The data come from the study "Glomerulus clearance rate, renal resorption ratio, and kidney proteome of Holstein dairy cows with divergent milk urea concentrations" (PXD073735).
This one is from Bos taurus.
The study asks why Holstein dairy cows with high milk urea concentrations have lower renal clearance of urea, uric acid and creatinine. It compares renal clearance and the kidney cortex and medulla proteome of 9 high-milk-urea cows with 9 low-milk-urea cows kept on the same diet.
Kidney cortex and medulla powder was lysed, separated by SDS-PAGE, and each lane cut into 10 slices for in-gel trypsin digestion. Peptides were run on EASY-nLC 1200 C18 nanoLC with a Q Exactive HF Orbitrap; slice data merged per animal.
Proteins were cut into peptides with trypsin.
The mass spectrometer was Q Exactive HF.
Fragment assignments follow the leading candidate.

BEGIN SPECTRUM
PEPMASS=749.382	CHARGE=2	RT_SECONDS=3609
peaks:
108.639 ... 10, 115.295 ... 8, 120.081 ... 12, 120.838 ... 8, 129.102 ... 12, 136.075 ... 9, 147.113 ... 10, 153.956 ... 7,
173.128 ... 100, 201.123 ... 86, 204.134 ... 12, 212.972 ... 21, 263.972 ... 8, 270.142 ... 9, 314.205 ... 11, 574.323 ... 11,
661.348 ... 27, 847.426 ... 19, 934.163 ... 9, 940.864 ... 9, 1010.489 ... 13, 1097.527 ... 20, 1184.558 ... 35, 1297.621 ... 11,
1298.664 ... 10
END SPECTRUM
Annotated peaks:
147.11: y1 +K
204.13: y2 +G
574.32: y5 +EQL
661.35: y6 +S
847.43: y7 +W
1010.49: y8 +Y
1097.53: y9 +S
1184.56: y10 +S
1297.62: y11 +L
201.12: b2 +TV
314.21: b3 +L
129.10: y1-18
173.13: a2
136.08: immonium Y
Best match: TVLSSYWSEQLGK
Probability correct: 0.99
Mods: none
Share of listed intensity explained: 77%
Bonds covered: 9 of 12
Organism: Bos taurus
Precursor neutral mass: 1496.749 Da
Residues the ladder does not order: T1-V2, E9-L11